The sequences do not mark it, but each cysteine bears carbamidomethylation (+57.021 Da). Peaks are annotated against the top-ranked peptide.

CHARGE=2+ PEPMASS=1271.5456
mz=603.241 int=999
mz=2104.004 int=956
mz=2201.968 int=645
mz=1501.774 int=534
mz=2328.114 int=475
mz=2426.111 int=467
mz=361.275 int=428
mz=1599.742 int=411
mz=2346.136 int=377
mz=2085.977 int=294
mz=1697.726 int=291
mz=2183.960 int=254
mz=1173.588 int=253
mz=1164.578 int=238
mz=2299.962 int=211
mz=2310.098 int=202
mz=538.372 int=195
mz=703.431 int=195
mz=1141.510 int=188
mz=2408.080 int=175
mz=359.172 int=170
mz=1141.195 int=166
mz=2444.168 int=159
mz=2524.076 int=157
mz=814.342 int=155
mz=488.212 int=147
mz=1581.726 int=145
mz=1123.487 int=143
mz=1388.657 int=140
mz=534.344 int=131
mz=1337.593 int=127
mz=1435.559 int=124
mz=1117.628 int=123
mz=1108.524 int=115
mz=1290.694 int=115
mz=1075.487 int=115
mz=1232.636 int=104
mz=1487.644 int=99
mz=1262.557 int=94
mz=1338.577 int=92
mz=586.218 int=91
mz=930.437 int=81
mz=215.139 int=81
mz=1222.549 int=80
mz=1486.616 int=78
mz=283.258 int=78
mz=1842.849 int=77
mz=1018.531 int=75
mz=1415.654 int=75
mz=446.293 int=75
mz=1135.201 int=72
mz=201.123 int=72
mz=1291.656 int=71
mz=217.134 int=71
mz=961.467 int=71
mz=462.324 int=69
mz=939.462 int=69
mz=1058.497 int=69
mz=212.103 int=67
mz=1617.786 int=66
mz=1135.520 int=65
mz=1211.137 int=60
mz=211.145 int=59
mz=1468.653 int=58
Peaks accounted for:
y3	361.28
y4	462.32
y7	703.43
y15	1697.73
y20	2299.96
y13-H3PO4	1388.66
y15-H3PO4	1599.74
y20-H3PO4	2201.97
a2	215.14
precursor-H3PO4++	1222.55
int(PFN)	359.17
int(PFNE)	488.21
int(PFNED)	603.24
Proposed sequence: EIPFNEDPNPNTHS[Phospho]S[Phospho]GPSTPLK[Label:2H(4)]
Probability correct: 65%
Alternative assignments: EIPFNEDPNPNT[Phospho]HSS[Phospho]GPSTPLK[Label:2H(4)] (15%); EIPFNEDPNPNT[Phospho]HS[Phospho]SGPSTPLK[Label:2H(4)] (5%)
The fragments leave the site open.
Protein match: C2 domain-containing protein 5 (C2CD5, Q86YS7)
Organism: Homo sapiens
Precursor neutral mass: 2541.077 Da

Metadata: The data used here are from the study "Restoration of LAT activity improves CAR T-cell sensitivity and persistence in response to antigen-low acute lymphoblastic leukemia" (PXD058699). The sample derives from Homo sapiens. Proteins were subjected to digestion with trypsin. Run on Q Exactive HF-X. Processing: isotope clusters collapsed and converted to charge 1; other peaks left as measured.